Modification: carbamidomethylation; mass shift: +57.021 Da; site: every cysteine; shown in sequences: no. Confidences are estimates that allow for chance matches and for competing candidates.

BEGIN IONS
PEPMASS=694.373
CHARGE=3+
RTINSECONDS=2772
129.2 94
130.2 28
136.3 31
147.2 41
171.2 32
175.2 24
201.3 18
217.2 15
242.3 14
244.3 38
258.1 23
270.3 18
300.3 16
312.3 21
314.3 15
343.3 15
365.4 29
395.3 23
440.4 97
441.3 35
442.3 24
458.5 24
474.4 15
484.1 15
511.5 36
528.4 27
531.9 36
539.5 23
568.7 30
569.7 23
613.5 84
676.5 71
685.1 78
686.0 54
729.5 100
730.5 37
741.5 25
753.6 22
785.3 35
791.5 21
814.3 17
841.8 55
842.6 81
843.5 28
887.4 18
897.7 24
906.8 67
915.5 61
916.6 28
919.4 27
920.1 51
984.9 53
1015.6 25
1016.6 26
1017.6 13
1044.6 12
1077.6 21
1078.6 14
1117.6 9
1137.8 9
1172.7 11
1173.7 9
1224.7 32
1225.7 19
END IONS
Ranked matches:
  LGVEGEHLELFKPGNSGAVK [99%]
Modifications: none | Elemental formula: C93H149N25O29 | Matched intensity: 34% | Bond coverage: 10 of 19 | Neutral mass: 2080.097 Da
Identified fragments: y1-H2O = 129.2, y1 = 147.2, b2 = 171.2, a3 = 242.3, b3 = 270.3, y3-NH3 = 300.3, y8++ = 365.4, b13+++ = 484.1, b10++ = 539.5, y8 = 729.5, y8 13C = 730.5, y16++ = 841.8, y17-H2O++ = 897.7, y17++ = 906.8, y19++ = 984.9, b10 = 1077.6, b10 13C = 1078.6, y11 = 1117.6, b11 = 1224.7, b11 13C = 1225.7

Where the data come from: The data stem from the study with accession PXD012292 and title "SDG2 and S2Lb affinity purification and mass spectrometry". The sample derives from Arabidopsis thaliana. The sample was digested using trypsin. The spectra were recorded on Orbitrap Fusion. MS2 resolution: low (0.5 m/z tolerance).